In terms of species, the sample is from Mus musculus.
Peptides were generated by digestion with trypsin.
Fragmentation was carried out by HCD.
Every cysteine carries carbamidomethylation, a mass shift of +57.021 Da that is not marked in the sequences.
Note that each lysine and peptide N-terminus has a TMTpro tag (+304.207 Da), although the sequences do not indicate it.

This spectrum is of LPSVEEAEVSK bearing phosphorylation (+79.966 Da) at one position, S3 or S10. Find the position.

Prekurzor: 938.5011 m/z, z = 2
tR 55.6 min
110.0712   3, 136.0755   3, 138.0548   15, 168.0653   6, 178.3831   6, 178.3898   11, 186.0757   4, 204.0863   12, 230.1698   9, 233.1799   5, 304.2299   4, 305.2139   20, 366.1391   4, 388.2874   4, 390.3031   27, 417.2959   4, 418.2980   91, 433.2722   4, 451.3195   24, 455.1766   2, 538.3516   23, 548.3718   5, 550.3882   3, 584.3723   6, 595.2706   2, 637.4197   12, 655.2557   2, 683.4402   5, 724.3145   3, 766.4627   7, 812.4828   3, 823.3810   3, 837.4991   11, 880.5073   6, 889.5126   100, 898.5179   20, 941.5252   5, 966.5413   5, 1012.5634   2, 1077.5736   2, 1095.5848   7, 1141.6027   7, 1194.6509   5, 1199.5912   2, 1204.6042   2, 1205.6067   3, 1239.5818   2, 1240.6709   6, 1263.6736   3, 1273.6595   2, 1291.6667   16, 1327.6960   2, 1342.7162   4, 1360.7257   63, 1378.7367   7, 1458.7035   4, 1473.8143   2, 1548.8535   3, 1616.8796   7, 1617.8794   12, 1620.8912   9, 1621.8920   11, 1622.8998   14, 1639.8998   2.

y2 at 538.3516, y3 at 637.4197 and y5 at 837.4991 can be explained by S3 but not by S10. The site is S3, that is, LPS[Phospho]VEEAEVSK.

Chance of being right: 99%
Fragment matches: y1 at 451.3195 | y2 at 538.3516 | y3 at 637.4197 | y4 at 766.4627 | y5 at 837.4991 | y6 at 966.5413 | y7 at 1095.5848 | y8 at 1194.6509 | y10 at 1458.7035 | b1 at 418.2980 | b8 at 1239.5818 | y7-H2O at 1077.5736 | y9-H3PO4 at 1263.6736 | y10-H3PO4 at 1360.7257 | b3-H3PO4 at 584.3723 | b4-H3PO4 at 683.4402 | b5-H3PO4 at 812.4828 | b6-H3PO4 at 941.5252 | b7-H3PO4 at 1012.5634 | b8-H3PO4 at 1141.6027 | b9-H3PO4 at 1240.6709 | b10-H3PO4 at 1327.6960 | a1 at 390.3031 | precursor-H3PO4 2+ at 889.5126 | cleaved tag at 305.2139